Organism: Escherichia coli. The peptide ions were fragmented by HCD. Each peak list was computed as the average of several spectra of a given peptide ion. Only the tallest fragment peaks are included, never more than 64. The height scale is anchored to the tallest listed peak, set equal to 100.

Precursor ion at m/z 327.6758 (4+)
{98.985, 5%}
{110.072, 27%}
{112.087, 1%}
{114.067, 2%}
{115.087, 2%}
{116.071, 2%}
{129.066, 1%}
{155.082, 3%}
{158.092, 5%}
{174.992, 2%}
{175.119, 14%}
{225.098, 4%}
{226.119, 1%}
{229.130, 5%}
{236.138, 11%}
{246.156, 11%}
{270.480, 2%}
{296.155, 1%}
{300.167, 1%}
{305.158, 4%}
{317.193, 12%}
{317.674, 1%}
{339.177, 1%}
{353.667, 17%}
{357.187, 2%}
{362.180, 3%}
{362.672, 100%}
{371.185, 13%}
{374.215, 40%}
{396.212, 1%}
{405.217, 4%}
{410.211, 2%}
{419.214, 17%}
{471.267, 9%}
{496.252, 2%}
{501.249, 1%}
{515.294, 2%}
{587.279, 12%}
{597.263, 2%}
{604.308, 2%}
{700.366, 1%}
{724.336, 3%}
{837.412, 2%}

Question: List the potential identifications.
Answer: HSLRDDIPGAAR
P(correct): 99%

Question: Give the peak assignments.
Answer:
362.672: b(6)^2
374.215: y(4)
110.072: immonium H
353.667: b(6)-H2O^2
419.214: b(7)^2
175.119: y(1)
317.193: y(3)
236.138: y(5)^2
246.156: y(2)
471.267: y(5)
229.130: y(2)-NH3
158.092: y(1)-NH3
225.098: b(2)
305.158: b(5)^2
724.336: b(6)
155.082: PG internal
357.187: y(4)-NH3
496.252: b(9)^2
410.211: b(7)-H2O^2
129.066: GA internal
112.087: immonium R-NH3
300.167: y(3)-NH3
226.119: PGA internal
296.155: b(5)-H2O^2

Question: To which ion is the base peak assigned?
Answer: At m/z 362.672 the ion is b(6)^2, which denotes the first 6 residues (HSLRDD), charge 2+.

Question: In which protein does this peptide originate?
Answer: NADP/NAD-dependent aldehyde dehydrogenase PuuC (puuC, P23883), residues 115 to 126.

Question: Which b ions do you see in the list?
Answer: b2, b5, b6, b7 and b9.

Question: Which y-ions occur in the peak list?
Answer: y1, y2, y3, y4 and y5.